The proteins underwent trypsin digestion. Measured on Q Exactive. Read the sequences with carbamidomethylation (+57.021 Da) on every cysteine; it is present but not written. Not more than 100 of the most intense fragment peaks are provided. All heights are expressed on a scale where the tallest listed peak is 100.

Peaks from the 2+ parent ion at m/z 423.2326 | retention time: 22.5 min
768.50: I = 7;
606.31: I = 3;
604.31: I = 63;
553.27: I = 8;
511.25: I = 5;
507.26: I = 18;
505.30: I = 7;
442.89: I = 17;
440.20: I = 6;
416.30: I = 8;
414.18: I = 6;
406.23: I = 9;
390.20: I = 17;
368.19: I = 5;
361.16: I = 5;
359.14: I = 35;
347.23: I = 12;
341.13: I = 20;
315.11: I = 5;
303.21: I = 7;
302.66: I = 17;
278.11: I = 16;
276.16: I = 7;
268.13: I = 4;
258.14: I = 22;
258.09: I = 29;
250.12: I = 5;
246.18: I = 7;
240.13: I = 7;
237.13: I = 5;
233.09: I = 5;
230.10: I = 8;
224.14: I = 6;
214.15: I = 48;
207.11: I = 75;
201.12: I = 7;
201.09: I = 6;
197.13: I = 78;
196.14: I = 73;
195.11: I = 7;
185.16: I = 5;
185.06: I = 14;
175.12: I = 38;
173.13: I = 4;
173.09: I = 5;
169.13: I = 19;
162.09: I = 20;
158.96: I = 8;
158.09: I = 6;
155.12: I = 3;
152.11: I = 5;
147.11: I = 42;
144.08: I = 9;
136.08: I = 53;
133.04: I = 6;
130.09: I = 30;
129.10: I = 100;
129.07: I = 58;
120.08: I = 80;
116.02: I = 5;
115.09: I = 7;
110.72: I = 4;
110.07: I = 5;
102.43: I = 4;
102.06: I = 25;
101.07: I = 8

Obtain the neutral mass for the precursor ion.
(m/z − 1.00728) × 2 = 844.451 Da.

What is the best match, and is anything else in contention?
QIPCTVK
Confidence in the match: secure, 99%

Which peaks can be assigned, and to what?
147.11: y1
246.18: y2
347.23: y3
507.26: y4
604.31: y5
302.66: y5²⁺
129.10: y1-H2O
130.09: y1-NH3
224.14: b2-H2O
101.07: a1
214.15: a2
133.04: imm. C(cam)

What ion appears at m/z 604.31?
At m/z 604.31 the ion is y5, which denotes the last 5 residues (PCTVK), charge 1+.

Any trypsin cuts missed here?
None present.

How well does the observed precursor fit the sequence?
Error +3.5 ppm vs. calculated m/z 423.2311.